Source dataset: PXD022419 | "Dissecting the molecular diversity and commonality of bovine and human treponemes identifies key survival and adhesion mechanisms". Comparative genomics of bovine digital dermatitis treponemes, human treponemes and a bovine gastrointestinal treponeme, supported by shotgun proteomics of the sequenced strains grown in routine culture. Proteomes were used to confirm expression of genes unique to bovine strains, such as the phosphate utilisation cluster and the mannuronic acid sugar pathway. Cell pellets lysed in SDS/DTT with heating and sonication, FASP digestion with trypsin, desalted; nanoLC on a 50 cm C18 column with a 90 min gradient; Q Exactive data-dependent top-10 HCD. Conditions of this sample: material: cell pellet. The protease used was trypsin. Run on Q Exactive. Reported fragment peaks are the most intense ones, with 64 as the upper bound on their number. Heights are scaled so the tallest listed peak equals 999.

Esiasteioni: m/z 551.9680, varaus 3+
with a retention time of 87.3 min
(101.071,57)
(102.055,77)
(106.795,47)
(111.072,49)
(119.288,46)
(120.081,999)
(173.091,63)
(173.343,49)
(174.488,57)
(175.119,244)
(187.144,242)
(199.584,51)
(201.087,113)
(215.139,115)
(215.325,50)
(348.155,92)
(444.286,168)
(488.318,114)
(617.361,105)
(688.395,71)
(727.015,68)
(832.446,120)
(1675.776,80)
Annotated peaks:
  120.081 F immonium
  175.119 y1
  187.144 a2
  832.446 y8
  215.139 b2
  488.318 y4
  201.087 internal AE
  617.361 y5
  348.155 internal AEF
  102.055 E immonium
  688.395 y6
  173.091 internal AE-CO
Sequences that fit:
* TLAEFLFGSAESLIR (90%)
PTMs: none; Formula: C76H120N18O23; Precursor neutral mass: 1652.882 Da